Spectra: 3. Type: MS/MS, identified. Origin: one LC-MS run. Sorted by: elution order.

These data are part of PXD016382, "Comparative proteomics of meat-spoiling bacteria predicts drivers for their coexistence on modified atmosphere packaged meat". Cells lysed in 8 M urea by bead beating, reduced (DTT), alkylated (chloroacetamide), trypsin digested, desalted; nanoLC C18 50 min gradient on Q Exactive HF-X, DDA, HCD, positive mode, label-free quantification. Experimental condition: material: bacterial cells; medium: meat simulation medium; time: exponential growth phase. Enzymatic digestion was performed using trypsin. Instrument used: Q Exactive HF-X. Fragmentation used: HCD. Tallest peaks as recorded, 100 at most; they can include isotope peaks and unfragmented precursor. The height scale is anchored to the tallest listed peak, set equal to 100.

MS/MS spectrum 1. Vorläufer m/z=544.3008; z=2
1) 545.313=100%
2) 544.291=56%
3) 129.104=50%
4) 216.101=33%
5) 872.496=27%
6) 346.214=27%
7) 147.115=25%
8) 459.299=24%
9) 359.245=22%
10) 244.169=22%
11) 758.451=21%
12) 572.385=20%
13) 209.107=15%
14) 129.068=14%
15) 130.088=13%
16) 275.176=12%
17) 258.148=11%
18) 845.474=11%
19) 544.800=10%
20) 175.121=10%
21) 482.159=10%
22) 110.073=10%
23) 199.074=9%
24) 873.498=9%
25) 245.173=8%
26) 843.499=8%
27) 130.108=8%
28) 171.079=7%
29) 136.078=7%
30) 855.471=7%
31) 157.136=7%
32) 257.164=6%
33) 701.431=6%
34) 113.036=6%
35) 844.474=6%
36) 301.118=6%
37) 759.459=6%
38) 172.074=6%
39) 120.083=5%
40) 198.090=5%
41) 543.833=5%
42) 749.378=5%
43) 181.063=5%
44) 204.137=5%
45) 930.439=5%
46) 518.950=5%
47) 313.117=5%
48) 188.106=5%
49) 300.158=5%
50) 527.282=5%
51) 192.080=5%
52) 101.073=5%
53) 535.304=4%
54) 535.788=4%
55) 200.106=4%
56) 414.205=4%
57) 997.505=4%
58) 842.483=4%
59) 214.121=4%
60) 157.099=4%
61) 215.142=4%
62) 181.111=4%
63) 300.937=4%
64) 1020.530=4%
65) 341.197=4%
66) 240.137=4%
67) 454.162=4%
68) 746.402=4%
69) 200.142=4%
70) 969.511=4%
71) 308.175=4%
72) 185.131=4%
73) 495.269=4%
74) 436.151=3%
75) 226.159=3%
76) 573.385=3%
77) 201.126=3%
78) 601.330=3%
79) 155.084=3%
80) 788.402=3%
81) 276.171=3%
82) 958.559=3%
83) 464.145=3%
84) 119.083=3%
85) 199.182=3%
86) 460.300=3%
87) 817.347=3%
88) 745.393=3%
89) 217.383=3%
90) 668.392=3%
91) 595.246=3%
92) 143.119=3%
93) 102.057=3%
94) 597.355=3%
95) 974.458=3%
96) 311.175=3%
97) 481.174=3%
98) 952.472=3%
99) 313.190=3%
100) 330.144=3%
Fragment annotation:
m/z 147.115: y1
m/z 275.176: y2
m/z 346.214: y3
m/z 459.299: y4
m/z 572.385: y5
m/z 701.431: y6
m/z 758.451: y7
m/z 872.496: y8
m/z 216.101: b2
m/z 330.144: b3
m/z 129.104: y1-H2O
m/z 130.088: y1-NH3
m/z 257.164: y2-H2O
m/z 258.148: y2-NH3
m/z 855.471: y8-NH3
m/z 969.511: y9-NH3
m/z 198.090: b2-H2O
m/z 199.074: b2-NH3
m/z 313.117: b3-NH3
m/z 188.106: a2
m/z 535.788: parent-NH3++
m/z 300.158: internal-GEI
m/z 301.118: internal-NGE
m/z 313.190: internal-LAQ
m/z 414.205: internal-NGEI
m/z 101.073: Imm-Q
m/z 102.057: Imm-E
m/z 130.108: y1-H2O isotope
m/z 460.300: y4 isotope
m/z 573.385: y5 isotope
m/z 759.459: y7 isotope
m/z 873.498: y8 isotope
Matches:
  TNNGEILAQK (99%)
Organism: Carnobacterium divergens
Neutral mass: 1086.587 Da
Stretches of unproven order: T1-N2

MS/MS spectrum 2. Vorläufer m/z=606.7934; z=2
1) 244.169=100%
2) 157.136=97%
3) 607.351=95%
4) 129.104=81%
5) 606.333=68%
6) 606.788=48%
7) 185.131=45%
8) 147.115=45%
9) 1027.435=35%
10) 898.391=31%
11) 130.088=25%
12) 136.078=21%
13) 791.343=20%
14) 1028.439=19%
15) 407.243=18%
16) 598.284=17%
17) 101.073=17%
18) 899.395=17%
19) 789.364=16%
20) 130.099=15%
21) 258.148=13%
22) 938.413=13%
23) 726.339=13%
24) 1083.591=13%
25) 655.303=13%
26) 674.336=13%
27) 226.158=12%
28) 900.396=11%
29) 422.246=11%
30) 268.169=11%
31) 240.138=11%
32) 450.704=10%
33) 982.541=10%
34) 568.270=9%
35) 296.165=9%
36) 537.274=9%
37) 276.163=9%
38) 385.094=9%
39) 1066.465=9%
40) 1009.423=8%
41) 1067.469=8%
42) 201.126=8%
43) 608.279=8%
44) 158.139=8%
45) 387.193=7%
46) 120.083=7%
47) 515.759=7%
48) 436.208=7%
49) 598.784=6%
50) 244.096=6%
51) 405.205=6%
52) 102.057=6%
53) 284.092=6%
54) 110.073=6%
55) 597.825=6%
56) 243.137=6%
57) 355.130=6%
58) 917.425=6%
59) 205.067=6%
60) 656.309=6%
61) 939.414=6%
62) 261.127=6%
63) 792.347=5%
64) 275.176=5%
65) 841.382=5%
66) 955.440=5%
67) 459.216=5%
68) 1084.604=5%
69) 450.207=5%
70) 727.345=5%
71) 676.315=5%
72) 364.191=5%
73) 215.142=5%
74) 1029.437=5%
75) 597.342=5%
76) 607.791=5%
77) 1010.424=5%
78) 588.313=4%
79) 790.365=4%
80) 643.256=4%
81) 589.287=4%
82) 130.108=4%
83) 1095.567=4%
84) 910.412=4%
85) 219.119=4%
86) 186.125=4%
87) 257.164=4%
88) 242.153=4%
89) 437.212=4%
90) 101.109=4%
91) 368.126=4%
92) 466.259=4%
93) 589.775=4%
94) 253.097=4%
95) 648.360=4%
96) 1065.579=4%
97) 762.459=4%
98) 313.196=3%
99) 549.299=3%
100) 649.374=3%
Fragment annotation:
m/z 147.115: y1
m/z 275.176: y2
m/z 422.246: y3
m/z 537.274: y4
m/z 674.336: y5
m/z 789.364: y6
m/z 917.425: y7
m/z 459.216: y7++
m/z 515.759: y8++
m/z 296.165: b3
m/z 676.315: b6
m/z 791.343: b7
m/z 938.413: b8
m/z 1066.465: b9
m/z 129.104: y1-H2O
m/z 130.088: y1-NH3
m/z 257.164: y2-H2O
m/z 258.148: y2-NH3
m/z 450.207: y7-H2O++
m/z 450.704: y7-NH3++
m/z 268.169: a3
m/z 598.284: parent-NH3++
m/z 368.126: internal-DHD
m/z 101.073: Imm-Q
m/z 101.109: Imm-K
m/z 110.073: Imm-H
m/z 120.083: Imm-F
m/z 130.108: y1-H2O isotope
m/z 598.784: parent-NH3++ isotope
m/z 790.365: y6 isotope
m/z 792.347: b7 isotope
m/z 939.414: b8 isotope
m/z 1067.469: b9 isotope
Matches:
  [Gln->pyro-Glu]-QAIQDHDFQK (99%)
Organism: Carnobacterium divergens
Neutral mass: 1211.572 Da
Stretches of unproven order: Q1-A2
Likely also present: ALEGDASYEEK/2 at m/z 606.28, with b2 185.131, y3 405.205, y4 568.270, y5 655.303, y6 726.339, y8 898.391, y9 1027.435

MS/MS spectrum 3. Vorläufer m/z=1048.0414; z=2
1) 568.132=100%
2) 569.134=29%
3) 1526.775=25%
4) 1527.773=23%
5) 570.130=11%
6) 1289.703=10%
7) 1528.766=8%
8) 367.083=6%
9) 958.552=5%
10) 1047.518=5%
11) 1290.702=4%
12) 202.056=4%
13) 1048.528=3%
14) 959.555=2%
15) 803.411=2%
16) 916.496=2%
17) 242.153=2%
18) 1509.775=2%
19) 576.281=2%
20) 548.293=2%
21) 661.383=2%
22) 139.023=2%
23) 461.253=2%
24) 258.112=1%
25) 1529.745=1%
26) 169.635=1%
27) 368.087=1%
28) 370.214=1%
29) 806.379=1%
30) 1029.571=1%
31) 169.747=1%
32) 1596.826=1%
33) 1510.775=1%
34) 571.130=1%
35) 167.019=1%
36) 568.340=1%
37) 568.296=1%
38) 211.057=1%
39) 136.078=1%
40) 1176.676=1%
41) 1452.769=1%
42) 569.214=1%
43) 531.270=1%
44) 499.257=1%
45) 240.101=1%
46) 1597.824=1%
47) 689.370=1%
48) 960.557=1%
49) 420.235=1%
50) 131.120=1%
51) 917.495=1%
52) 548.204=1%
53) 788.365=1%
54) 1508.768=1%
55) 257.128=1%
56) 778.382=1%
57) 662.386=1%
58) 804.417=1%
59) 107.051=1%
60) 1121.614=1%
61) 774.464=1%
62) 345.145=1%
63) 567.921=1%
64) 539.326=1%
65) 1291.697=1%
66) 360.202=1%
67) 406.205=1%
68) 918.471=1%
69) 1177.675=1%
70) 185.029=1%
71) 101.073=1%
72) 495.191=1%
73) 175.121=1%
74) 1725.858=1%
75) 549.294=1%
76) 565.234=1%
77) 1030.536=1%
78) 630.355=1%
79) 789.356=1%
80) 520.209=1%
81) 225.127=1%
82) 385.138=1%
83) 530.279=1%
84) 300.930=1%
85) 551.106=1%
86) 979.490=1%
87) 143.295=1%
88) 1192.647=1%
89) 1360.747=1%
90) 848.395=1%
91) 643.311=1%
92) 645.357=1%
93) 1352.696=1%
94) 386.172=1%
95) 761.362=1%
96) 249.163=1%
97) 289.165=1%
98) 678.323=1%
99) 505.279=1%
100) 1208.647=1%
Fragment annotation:
m/z 175.121: y1
m/z 289.165: y2
m/z 360.202: y3
m/z 461.253: y4
m/z 576.281: y5
m/z 689.370: y6
m/z 803.411: y7
m/z 916.496: y8
m/z 1192.647: y10
m/z 1289.703: y11
m/z 645.357: y11++
m/z 1452.769: y12
m/z 1596.826: y14
m/z 1725.858: y15
m/z 242.153: b2
m/z 370.214: b3
m/z 499.257: b4
m/z 643.311: b6
m/z 806.379: b7
m/z 225.127: b2-NH3
m/z 788.365: b7-H2O
m/z 789.356: b7-NH3
m/z 778.382: a7
m/z 101.073: Imm-Q
m/z 136.078: Imm-Y
m/z 804.417: y7 isotope
m/z 917.495: y8 isotope
m/z 1290.702: y11 isotope
m/z 1291.697: y11 2nd isotope
m/z 1597.824: y14 isotope
Matches:
  LQQESGYPYIINIDTANR (90%)
Neutral mass: 2094.068 Da
Stretches of unproven order: L1-Q2, S5-G6, Y9-I10